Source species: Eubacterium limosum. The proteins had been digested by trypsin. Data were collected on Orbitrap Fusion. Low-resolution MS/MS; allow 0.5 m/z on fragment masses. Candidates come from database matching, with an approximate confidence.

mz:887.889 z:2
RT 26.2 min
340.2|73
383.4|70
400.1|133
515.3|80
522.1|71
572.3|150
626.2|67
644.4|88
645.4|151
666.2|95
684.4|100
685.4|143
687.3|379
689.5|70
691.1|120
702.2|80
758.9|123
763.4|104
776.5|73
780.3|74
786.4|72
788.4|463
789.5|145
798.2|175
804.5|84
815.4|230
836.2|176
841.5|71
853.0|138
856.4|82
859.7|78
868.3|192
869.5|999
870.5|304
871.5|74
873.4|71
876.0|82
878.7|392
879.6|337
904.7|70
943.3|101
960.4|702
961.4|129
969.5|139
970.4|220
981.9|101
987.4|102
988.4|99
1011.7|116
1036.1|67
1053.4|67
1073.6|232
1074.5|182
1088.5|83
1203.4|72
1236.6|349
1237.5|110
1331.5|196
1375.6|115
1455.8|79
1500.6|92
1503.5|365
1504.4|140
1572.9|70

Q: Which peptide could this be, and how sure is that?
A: C[Carbamidomethyl]NTYYLATTDGDQPR
Assignment confidence: 99%

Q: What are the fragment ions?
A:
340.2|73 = ?
383.4|70 = ?
400.1|133 = y3
515.3|80 = y4
522.1|71 = b4-NH3
572.3|150 = y5
626.2|67 = ?
644.4|88 = ?
645.4|151 = ?
666.2|95 = ?
684.4|100 = b5-H2O
685.4|143 = ?
687.3|379 = y6
689.5|70 = ?
691.1|120 = ?
702.2|80 = b5
758.9|123 = ?
763.4|104 = ?
776.5|73 = ?
780.3|74 = ?
786.4|72 = ?
788.4|463 = y7
789.5|145 = y7 M+1
798.2|175 = ?
804.5|84 = ?
815.4|230 = b6
836.2|176 = ?
841.5|71 = ?
853.0|138 = ?
856.4|82 = ?
859.7|78 = ?
868.3|192 = ?
869.5|999 = ?
870.5|304 = ?
871.5|74 = ?
873.4|71 = ?
876.0|82 = ?
878.7|392 = prec-H2O^2+
879.6|337 = ?
904.7|70 = ?
943.3|101 = ?
960.4|702 = y9
961.4|129 = y9 M+1
969.5|139 = b8-H2O
970.4|220 = b8-NH3
981.9|101 = ?
987.4|102 = b8
988.4|99 = ?
1011.7|116 = ?
1036.1|67 = ?
1053.4|67 = ?
1073.6|232 = y10
1074.5|182 = y10 M+1
1088.5|83 = b9
1203.4|72 = b10
1236.6|349 = y11
1237.5|110 = y11 M+1
1331.5|196 = ?
1375.6|115 = b12
1455.8|79 = ?
1500.6|92 = y13
1503.5|365 = b13
1504.4|140 = b13 M+1
1572.9|70 = ?

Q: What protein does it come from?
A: NimC/NimA family protein (B2M23_18960, A0AAC9QWQ9), residues 11 to 25; the same sequence is also encoded elsewhere (other genes: 1).